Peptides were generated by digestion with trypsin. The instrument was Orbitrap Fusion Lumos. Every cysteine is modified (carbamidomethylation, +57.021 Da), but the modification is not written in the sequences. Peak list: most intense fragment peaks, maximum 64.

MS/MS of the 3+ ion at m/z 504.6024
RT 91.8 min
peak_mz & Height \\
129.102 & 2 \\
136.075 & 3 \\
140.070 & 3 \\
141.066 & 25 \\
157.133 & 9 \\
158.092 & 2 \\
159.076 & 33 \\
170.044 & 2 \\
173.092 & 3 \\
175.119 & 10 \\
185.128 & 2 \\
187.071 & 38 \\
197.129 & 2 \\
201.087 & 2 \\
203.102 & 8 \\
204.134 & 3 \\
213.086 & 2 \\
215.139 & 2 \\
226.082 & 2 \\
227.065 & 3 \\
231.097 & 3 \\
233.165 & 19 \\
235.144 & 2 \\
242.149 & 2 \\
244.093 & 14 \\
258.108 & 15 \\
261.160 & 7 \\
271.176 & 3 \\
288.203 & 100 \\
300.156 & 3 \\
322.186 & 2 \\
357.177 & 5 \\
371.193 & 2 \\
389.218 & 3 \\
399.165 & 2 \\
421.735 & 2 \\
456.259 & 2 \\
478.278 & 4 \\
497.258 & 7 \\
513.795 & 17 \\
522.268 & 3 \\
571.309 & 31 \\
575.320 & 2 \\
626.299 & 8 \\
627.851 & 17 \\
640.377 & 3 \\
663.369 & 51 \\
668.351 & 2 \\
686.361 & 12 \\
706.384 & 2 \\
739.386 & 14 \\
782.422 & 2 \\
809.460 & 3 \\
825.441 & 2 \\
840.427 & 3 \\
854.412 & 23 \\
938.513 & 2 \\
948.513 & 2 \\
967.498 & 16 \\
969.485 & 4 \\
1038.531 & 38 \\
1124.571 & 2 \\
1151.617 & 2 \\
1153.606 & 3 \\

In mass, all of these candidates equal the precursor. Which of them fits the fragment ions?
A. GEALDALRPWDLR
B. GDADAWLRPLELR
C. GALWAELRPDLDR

The answer is A, GEALDALRPWDLR.

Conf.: firm, 99%
Matched peaks:
- 175.119: y(1) +R
- 288.203: y(2) +L
- 686.361: y(5) +PWD
- 421.735: y(6)^2 +R
- 478.278: y(7)^2 +L
- 513.795: y(8)^2 +A
- 571.309: y(9)^2 +D
- 627.851: y(10)^2 +L
- 663.369: y(11)^2 +A
- 187.071: b(2) +GE
- 258.108: b(3) +A
- 371.193: b(4) +L
- 158.092: y(1)-17
- 271.176: y(2)-17
- 668.351: y(5)-18
- 825.441: y(6)-17
- 938.513: y(7)-17
- 159.076: a(2)
- 157.133: internal AL-28
- 173.092: internal EA-28
- 185.128: internal AL
- 201.087: internal EA
- 300.156: internal ALD
- 399.165: internal PWD
- 456.259: internal DALR